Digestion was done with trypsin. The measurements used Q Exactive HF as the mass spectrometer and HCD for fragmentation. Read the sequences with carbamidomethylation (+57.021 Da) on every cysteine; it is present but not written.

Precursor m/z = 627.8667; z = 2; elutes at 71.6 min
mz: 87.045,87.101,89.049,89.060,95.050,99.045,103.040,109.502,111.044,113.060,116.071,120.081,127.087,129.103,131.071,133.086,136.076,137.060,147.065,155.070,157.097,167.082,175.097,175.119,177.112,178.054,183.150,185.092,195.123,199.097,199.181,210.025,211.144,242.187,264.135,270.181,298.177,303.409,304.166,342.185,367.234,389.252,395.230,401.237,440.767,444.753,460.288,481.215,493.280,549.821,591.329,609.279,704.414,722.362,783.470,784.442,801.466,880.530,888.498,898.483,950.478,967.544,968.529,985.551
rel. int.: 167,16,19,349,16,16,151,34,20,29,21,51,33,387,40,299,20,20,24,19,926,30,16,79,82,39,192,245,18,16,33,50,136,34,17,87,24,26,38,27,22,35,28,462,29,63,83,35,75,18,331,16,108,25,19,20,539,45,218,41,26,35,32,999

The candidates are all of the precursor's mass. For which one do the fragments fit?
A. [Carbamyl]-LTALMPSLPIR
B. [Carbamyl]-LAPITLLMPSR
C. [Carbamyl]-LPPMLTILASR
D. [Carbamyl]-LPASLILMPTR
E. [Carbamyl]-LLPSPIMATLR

[Carbamyl]-LLPSPIMATLR, listed as E.

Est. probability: 0.90
Peak labels:
  985.551 y9
  157.097 b1
  801.466 y7
  401.237 y7^2+
  129.103 a1
  591.329 y5
  185.092 PS internal
  888.498 y8
  183.150 LP-28 internal
  211.144 LP internal
  704.414 y6
  270.181 b2
  460.288 y4
  175.119 y1
  493.280 y9^2+
  444.753 y8^2+
  389.252 y3
  242.187 a2
  968.529 y9-17
  167.082 PS-18 internal
  395.230 LPSP internal
  342.185 PIM internal
  298.177 LPS internal
  367.234 b3
  784.442 y7-17
  549.821 y10^2+